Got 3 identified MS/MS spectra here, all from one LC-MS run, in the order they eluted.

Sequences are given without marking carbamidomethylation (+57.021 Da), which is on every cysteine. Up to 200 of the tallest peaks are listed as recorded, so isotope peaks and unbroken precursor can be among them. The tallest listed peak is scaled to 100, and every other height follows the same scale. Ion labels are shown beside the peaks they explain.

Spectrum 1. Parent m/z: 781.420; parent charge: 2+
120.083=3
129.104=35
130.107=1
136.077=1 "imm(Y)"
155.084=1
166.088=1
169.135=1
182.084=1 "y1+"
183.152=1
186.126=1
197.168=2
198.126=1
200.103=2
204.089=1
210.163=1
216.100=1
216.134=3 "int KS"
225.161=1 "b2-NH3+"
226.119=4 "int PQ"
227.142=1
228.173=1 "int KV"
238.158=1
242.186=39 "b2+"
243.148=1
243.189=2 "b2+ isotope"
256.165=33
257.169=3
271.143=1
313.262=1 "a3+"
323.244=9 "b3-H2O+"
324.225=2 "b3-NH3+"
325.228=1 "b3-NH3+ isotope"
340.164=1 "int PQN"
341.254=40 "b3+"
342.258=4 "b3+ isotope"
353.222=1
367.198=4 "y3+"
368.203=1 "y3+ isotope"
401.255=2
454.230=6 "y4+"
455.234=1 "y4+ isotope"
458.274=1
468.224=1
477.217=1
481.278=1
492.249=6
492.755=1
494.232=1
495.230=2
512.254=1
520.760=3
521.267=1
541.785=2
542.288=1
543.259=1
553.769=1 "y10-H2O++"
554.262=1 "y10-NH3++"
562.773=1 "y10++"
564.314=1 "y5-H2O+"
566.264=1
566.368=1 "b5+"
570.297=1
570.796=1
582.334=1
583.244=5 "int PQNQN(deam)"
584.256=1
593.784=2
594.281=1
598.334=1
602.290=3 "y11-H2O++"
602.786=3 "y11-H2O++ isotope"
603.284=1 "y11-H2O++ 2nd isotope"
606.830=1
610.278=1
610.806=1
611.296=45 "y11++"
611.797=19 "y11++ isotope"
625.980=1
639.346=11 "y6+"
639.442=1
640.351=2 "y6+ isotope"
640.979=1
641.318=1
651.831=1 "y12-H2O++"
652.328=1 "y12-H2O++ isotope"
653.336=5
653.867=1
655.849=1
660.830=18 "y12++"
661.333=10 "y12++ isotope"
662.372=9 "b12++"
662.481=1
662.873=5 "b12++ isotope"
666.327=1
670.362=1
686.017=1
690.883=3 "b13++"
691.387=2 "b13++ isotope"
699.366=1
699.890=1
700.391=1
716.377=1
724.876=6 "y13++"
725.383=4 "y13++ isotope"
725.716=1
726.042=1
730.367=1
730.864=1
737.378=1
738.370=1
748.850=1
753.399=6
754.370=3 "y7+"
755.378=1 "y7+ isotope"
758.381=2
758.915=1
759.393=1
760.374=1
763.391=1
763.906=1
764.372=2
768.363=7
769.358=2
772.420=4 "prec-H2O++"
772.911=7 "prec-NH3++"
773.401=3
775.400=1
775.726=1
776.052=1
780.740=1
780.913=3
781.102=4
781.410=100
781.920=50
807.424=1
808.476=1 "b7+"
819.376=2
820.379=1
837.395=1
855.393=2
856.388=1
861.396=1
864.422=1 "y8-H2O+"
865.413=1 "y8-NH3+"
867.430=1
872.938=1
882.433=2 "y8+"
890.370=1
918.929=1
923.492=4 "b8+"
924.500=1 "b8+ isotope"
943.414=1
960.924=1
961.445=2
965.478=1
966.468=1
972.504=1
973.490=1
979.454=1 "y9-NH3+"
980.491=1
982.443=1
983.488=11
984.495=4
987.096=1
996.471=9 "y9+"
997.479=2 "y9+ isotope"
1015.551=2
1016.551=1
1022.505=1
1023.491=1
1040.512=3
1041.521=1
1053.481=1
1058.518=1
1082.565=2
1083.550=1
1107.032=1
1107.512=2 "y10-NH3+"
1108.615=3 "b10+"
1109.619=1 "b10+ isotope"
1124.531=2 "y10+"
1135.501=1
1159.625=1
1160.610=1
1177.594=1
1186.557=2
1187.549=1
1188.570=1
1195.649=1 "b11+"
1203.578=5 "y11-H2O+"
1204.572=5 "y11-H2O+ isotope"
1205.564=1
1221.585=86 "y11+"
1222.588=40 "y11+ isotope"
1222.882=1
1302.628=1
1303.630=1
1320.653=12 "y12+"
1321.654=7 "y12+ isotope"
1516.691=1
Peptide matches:
  IKVPQNQN(deam)GKSKGY (prob. 99%)
Molecular formula: C68H112N20O22
Cleavages seen: 12 of 13

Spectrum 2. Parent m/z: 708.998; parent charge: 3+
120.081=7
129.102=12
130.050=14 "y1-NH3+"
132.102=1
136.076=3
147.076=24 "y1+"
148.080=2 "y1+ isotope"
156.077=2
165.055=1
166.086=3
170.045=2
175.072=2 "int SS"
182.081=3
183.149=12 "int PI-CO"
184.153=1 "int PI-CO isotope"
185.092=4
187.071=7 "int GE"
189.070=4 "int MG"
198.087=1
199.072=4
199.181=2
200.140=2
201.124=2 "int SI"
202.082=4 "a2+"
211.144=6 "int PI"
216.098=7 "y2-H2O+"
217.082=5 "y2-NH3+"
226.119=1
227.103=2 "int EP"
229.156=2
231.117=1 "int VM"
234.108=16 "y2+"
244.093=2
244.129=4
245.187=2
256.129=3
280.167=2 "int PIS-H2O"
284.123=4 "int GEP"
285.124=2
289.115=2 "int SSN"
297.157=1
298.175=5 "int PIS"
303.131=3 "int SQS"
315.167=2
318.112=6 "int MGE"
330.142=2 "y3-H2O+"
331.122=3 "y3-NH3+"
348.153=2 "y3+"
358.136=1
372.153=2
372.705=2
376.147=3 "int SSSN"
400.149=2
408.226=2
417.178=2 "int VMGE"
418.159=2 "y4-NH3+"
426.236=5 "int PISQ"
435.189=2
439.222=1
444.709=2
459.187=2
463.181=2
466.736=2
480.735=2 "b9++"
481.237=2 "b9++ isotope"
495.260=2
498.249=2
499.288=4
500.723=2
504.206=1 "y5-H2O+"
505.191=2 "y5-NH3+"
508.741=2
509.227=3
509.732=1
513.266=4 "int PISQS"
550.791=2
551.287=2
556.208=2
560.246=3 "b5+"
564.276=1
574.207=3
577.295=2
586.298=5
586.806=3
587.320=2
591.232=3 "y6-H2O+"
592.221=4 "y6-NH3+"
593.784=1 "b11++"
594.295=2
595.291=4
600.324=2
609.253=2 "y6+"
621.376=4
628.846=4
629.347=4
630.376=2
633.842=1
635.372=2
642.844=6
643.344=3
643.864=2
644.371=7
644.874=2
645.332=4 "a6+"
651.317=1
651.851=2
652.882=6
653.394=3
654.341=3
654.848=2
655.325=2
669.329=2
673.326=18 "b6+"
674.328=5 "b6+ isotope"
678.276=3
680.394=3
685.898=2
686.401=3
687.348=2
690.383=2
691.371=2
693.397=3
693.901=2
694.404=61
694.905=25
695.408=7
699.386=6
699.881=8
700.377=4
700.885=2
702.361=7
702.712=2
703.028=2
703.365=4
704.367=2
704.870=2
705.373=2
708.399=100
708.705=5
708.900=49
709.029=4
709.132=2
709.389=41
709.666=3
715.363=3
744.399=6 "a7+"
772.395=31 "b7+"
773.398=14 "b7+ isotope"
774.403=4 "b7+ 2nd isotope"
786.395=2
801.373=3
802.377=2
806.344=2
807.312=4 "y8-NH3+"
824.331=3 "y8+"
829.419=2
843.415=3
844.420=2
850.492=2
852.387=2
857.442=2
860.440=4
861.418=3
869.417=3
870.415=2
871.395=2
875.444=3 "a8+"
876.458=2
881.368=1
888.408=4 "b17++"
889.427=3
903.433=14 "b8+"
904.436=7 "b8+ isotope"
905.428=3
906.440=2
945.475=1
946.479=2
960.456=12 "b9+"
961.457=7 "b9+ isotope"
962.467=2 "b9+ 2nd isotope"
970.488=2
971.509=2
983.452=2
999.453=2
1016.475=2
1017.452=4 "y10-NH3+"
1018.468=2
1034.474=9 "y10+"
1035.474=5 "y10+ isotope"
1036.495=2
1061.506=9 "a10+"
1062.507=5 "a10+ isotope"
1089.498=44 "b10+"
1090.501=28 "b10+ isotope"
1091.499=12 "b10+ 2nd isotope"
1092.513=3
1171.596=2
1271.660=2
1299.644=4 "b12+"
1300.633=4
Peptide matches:
  NDRSSIVMGEPISQSSSNSQ with an M+2 precursor (prob. 99%)
Molecular formula: C83H139N27O36S
Cleavages seen: 12 of 19

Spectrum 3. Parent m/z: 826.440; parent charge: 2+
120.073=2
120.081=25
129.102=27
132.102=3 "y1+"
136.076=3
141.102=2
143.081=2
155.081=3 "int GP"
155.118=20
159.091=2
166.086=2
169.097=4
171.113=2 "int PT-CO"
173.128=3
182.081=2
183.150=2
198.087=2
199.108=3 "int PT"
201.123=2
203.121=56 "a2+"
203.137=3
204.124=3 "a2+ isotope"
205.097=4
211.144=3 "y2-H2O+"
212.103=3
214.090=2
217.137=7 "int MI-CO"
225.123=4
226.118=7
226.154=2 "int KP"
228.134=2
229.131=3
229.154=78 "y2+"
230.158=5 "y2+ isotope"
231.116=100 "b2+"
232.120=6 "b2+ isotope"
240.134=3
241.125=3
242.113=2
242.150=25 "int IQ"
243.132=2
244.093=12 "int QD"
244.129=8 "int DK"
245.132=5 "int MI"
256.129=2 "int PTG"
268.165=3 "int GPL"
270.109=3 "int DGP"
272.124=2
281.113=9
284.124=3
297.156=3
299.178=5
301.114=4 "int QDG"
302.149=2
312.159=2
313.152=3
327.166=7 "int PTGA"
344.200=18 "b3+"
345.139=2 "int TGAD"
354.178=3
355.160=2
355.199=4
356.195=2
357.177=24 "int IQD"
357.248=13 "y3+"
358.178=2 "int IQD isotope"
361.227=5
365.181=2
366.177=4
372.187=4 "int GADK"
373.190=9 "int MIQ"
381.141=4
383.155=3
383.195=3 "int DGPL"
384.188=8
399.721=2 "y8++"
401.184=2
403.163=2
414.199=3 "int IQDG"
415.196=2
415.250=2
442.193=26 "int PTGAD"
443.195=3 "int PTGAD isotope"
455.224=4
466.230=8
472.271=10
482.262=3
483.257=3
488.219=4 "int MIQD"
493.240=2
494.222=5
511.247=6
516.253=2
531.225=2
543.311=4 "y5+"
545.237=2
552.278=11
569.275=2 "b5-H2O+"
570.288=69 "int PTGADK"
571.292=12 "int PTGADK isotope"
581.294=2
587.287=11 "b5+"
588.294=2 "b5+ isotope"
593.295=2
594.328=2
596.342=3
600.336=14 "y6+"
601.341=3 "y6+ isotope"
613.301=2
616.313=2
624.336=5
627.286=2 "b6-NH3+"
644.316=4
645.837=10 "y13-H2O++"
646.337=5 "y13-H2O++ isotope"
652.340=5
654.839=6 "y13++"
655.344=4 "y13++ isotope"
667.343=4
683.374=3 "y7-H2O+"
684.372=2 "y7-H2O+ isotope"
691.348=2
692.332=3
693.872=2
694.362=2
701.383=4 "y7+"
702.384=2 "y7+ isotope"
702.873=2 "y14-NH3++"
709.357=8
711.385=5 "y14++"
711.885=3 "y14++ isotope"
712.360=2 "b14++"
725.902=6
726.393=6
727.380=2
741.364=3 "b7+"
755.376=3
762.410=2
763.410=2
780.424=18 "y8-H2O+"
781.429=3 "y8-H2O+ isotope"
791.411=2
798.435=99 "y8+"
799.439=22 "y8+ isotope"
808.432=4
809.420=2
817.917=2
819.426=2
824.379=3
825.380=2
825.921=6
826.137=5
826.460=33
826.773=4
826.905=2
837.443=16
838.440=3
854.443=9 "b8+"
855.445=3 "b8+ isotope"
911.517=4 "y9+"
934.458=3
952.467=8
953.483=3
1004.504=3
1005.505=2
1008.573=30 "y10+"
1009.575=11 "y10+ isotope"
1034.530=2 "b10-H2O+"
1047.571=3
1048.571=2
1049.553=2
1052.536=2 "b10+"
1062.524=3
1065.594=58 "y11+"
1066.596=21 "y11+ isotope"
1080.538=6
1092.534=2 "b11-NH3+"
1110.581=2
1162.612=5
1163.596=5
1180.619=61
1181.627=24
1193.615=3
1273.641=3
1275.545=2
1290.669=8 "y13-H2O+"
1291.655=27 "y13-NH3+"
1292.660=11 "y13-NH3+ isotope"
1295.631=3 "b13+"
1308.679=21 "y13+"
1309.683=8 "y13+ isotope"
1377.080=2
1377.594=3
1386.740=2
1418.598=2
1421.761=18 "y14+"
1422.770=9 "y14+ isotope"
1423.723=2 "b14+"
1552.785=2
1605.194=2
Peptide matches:
  VMIQDGPLPTGADKPL (prob. 99%)
Molecular formula: C73H122N18O23S
Cleavages seen: 12 of 15
Termini: one end was not made by the enzyme

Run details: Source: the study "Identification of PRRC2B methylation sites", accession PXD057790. Taxonomy: Homo sapiens. Protease used: chymotrypsin. Mass spectrometer: Q Exactive. Fragmentation method: HCD.